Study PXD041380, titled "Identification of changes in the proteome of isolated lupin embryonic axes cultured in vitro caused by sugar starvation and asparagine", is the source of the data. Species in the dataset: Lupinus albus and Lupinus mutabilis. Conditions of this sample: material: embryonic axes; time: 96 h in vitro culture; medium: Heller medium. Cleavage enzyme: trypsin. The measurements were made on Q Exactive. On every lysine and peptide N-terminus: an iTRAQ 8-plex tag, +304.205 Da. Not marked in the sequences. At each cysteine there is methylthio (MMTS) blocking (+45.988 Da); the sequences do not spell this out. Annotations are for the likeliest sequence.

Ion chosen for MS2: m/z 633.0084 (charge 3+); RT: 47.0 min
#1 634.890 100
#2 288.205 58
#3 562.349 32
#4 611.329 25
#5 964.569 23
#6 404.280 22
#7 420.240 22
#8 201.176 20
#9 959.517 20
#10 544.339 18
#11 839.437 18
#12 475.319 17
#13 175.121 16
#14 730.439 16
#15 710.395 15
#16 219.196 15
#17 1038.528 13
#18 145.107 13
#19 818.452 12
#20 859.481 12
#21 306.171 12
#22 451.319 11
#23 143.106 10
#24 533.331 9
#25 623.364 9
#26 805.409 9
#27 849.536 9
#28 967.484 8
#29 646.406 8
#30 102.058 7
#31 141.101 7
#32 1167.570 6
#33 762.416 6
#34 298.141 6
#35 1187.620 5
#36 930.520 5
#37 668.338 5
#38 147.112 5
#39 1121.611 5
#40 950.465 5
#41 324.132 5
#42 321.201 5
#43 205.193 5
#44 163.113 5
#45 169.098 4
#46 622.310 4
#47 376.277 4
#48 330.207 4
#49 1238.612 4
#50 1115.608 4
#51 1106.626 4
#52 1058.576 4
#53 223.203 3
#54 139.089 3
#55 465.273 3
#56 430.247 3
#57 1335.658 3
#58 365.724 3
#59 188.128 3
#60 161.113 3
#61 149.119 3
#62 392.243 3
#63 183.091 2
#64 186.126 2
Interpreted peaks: 175.121 (y1 +R), 288.205 (y2 +L), 611.329 (y5 +HAD), 710.395 (y6 +V), 839.437 (y7 +E), 1038.528 (y9 +AQ), 1167.570 (y10 +Q(deam)), 1238.612 (y11 +A), 1335.658 (y12 +P), 668.338 (y12²⁺), 404.280 (b1 +V), 475.319 (b2 +A), 562.349 (b3 +S), 730.439 (b5 +PA), 859.481 (b6 +Q(deam)), 930.520 (b7 +A), 1058.576 (b8 +Q), 1187.620 (b9 +E), 805.409 (b13²⁺), 950.465 (y8-NH3), 544.339 (b3-H2O), 141.101 (int PA-CO), 169.098 (int PA), 298.141 (int PAQ(deam)), 324.132 (int HAD)
Proposed peptide: VASPAQ(deam)AQEVHADLR (very strong)
Mods: deamidation on Q6
Calculated mass: 1896.0008 Da
Precursor error: +1.4 ppm
Precursor neutral mass: 1896.003 Da